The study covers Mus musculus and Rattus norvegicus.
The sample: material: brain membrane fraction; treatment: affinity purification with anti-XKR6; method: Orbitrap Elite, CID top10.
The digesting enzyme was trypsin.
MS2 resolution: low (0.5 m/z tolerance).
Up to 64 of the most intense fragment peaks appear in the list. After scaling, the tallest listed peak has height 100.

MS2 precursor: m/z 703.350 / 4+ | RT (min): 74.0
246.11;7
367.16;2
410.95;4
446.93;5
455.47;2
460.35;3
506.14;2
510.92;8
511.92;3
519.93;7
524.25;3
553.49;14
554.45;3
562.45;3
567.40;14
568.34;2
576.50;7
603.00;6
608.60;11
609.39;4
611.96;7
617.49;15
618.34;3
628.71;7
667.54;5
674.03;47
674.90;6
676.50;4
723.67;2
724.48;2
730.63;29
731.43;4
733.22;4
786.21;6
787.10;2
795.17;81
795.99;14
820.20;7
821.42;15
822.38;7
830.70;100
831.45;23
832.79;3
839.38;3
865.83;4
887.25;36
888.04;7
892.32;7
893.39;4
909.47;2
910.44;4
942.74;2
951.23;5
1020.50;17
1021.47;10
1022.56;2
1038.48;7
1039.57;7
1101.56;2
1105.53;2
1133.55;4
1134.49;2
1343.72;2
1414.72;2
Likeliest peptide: ESVAHWEAQIAEIIQWVSDEKDAR 99%
Calculated monoisotopic mass: 2809.3671 Da
Backbone bonds with an ion: 14 of 23
Residues whose order the peaks leave open: E1-H5, W6-E7, D19-D22, A23-R24
Fragment annotation:
- 246.11: y2
- 460.35: y8^2+
- 519.93: b9^2+
- 524.25: b5
- 553.49: y9^2+
- 567.40: b10-18^2+
- 576.50: b10^2+
- 611.96: b11^2+
- 617.49: y10^2+
- 674.03: y11^2+
- 676.50: b12^2+
- 730.63: y12^2+
- 733.22: y6
- 795.17: y13^2+
- 820.20: y7
- 821.42: b7-18 or y14-18^2+
- 830.70: y14^2+
- 839.38: b7
- 887.25: y15^2+
- 892.32: b8-18
- 893.39: b8-18 isotope
- 910.44: b8
- 951.23: y16^2+
- 1020.50: b9-18
- 1021.47: b9-18 isotope
- 1038.48: b9
- 1105.53: y9
- 1133.55: b10-18
- 1134.49: b10-18 isotope